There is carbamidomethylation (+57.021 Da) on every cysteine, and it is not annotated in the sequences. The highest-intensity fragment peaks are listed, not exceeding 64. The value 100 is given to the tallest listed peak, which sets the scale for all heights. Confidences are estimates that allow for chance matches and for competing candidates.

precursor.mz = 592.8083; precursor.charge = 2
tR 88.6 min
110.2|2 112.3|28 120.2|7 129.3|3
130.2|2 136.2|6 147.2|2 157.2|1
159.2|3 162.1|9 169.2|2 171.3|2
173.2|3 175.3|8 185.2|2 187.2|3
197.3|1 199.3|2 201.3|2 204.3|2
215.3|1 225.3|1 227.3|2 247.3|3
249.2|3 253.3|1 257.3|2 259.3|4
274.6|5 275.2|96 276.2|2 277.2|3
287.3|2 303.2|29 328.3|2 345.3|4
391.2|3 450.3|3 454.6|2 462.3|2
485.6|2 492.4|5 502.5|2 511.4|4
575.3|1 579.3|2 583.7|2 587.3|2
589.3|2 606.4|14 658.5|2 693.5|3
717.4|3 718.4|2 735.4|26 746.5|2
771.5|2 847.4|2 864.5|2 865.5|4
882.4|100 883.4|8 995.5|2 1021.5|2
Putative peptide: unidentified

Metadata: Origin (species): Salmonella phage SPN3US. Sample details: material: cells; medium: M9CA medium with glucose. The digestion used trypsin. MS used: Orbitrap Fusion Lumos. Fragment tolerance: 0.5 m/z.